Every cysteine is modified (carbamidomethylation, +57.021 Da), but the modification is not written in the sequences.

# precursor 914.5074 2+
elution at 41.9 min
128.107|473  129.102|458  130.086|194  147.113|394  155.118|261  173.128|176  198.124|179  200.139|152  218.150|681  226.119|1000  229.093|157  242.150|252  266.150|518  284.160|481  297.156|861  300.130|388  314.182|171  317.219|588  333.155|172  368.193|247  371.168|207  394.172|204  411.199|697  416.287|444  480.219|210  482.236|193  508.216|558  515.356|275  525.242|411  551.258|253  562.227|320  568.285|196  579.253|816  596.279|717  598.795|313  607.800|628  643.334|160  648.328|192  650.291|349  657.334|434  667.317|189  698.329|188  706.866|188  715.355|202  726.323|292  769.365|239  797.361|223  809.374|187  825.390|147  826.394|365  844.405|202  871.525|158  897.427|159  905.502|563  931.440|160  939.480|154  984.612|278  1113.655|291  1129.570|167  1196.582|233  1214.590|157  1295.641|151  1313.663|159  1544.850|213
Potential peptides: {"(+42.01)-LQTDSKELQEVVVVAK": "80%"}
Observed mass: 1827.000 Da
Peak annotations:
y1: 147.113
y2: 218.150
y3: 317.219
y4: 416.287
y5: 515.356
y8: 871.525
y9: 984.612
y10: 1113.655
y14: 1544.850
b2: 284.160
b7: 844.405
b10: 1214.590
b10²⁺: 607.800
b11: 1313.663
b11²⁺: 657.334
b12²⁺: 706.866
y1-H2O: 129.102
y1-NH3: 130.086
y2-H2O: 200.139
b2-H2O: 266.150
b6-NH3: 698.329
b7-H2O: 826.394
b8-H2O: 939.480
b10-H2O: 1196.582
b10-H2O²⁺: 598.795
b11-H2O: 1295.641
b11-H2O²⁺: 648.328
a1: 128.107
precursor-H2O²⁺: 905.502
internal-LQ: 242.150

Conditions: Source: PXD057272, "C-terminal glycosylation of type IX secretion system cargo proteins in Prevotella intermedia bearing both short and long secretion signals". The origin of the sample is Prevotella intermedia ATCC 25611 = DSM 20706. The protease used was trypsin. Instrument for these spectra: Orbitrap Fusion Lumos.